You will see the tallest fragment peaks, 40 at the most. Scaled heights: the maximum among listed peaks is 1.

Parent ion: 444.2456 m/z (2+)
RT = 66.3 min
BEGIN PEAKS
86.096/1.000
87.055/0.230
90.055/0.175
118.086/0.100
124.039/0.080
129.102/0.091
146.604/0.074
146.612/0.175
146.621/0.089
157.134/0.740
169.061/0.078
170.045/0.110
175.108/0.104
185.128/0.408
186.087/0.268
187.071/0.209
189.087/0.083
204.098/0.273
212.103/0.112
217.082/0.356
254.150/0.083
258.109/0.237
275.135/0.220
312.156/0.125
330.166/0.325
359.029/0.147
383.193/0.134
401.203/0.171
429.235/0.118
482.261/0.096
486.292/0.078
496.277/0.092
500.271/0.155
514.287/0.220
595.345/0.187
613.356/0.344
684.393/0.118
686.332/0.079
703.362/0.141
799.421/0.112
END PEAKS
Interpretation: ALSELVANA
Confidence: almost certain, 99%
Modified residues: none | Matched intensity: 82% | Protein match: Microtubule-actin cross-linking factor 1, isoforms 6/7 (MACF1, O94854) | Location: 3003-3011 | Protein's organism: Homo sapiens | Measured neutral mass: 886.477 Da
Fragment assignments:
BEGIN PEAKS
86.096/1.000 (Imm-L/I)
87.055/0.230 (Imm-N)
90.055/0.175 (y1)
118.086/0.100 (none)
124.039/0.080 (none)
129.102/0.091 (none)
146.604/0.074 (none)
146.612/0.175 (none)
146.621/0.089 (none)
157.134/0.740 (a2)
169.061/0.078 (none)
170.045/0.110 (none)
175.108/0.104 (none)
185.128/0.408 (b2)
186.087/0.268 (y2-H2O)
187.071/0.209 (y2-NH3)
189.087/0.083 (int. SE-CO)
204.098/0.273 (y2)
212.103/0.112 (none)
217.082/0.356 (int. SE)
254.150/0.083 (b3-H2O)
258.109/0.237 (y3-NH3)
275.135/0.220 (y3)
312.156/0.125 (int. LSE-H2O)
330.166/0.325 (int. LSE)
359.029/0.147 (none)
383.193/0.134 (b4-H2O)
401.203/0.171 (b4)
429.235/0.118 (int. SELV)
482.261/0.096 (none)
486.292/0.078 (a5)
496.277/0.092 (b5-H2O)
500.271/0.155 (none)
514.287/0.220 (b5)
595.345/0.187 (b6-H2O)
613.356/0.344 (b6)
684.393/0.118 (b7)
686.332/0.079 (y7-NH3)
703.362/0.141 (y7)
799.421/0.112 (y8-NH3)
END PEAKS

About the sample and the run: The sample under study is from Homo sapiens. Sample conditions: run type: fraction series; strain: SK-N-MC expressing HLA-A*02:01; material: cells; health: Ewing sarcoma; treatment: interferon gamma; dose: 100 IU/mL; time: 24 h; extract: HLA class I peptides (bb7.2 immunoprecipitation); fraction: 8. Which protease was used? None; the peptides were measured undigested. Instrument: Orbitrap Fusion (fragmentation by HCD).